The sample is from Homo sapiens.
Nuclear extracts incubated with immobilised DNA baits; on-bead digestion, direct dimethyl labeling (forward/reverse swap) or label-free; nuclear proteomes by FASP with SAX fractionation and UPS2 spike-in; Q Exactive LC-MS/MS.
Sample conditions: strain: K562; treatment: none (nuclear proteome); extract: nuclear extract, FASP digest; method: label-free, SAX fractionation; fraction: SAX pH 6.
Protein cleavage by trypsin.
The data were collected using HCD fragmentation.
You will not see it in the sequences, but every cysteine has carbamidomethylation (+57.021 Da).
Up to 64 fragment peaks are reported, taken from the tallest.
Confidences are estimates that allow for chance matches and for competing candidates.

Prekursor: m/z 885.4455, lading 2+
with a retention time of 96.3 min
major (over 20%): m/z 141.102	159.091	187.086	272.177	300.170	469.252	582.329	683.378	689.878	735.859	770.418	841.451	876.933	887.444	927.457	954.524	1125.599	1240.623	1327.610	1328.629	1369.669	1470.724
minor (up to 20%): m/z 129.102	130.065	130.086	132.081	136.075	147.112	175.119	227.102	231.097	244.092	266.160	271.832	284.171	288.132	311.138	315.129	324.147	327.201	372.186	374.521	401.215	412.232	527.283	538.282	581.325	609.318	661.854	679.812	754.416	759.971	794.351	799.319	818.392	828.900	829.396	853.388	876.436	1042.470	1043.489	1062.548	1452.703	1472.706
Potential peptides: {"IWTEDGNLASTLGQHK": 0.70, "IWTEN(deam)GNLASTLGQHK": 0.20}
Different peptides fit this precursor.
Marked peaks, assuming the first:
1470.724,y14
770.418,y7
841.451,y8
300.170,b2
272.177,a2
1125.599,y11
1240.623,y12
954.524,y9
735.859,y14^2
1369.669,y13
469.252,y4
582.329,y5
876.933,precursor-NH3^2
683.378,y6
159.091,immonium W
266.160,y2-H2O
284.171,y2
829.396,y15^2 13C
147.112,y1
828.900,y15^2
1452.703,y14-H2O
401.215,b3
129.102,y1-H2O
876.436,precursor-H2O^2
231.097,TE internal
799.319,b7-NH3
412.232,y3
288.132,WT internal
130.086,y1-NH3